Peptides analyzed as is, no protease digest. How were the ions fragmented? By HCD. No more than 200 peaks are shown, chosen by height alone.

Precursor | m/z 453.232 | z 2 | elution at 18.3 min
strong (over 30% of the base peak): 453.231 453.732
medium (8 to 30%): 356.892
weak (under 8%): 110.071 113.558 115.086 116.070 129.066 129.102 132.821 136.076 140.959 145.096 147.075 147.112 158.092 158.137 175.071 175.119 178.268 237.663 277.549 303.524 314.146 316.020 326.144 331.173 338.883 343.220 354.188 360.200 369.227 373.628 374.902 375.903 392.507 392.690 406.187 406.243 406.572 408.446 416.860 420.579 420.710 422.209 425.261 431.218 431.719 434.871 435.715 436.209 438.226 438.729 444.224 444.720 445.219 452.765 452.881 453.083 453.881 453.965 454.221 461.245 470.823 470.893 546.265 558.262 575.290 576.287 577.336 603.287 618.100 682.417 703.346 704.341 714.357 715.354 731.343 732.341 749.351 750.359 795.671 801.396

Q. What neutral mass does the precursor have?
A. Neutral mass = 2 × (m/z − 1.00728) = 904.449 Da.

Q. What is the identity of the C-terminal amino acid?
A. R, arginine.

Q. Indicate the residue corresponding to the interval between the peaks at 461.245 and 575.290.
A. With a residue mass of 114.043, asparagine (N) matches the gap of 114.045.

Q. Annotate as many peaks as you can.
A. 175.119 y1, 360.200 y3, 461.245 y4, 575.290 y5, 175.071 b2, 331.173 b3, 546.265 b5, 603.287 b6, 731.343 b7, 158.092 y1-NH3, 558.262 y5-NH3, 714.357 y6-NH3, 801.396 y7-NH3, 314.146 b3-NH3, 147.075 a2, 703.346 a7, 444.224 precursor-H2O++, 444.720 precursor-NH3++, 453.231 precursor++, 445.219 precursor-NH3++ iso1, 453.732 precursor++ iso1, 715.354 y6-NH3 iso1, 732.341 b7 iso1

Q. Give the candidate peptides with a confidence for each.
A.
1) SSRNTGQR	0.99

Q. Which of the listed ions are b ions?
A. b2, b3, b5, b6 and b7.

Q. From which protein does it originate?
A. Small ribosomal subunit protein uS2B (RPSA2, A0A8I5KQE6), residues 78 to 85; the same sequence is also encoded elsewhere (other genes: 1).

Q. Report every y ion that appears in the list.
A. y1, y3, y4 and y5.

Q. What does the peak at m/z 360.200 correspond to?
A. The annotation at m/z 360.200 is y3, which stands for the last 3 residues (GQR), charge 1+.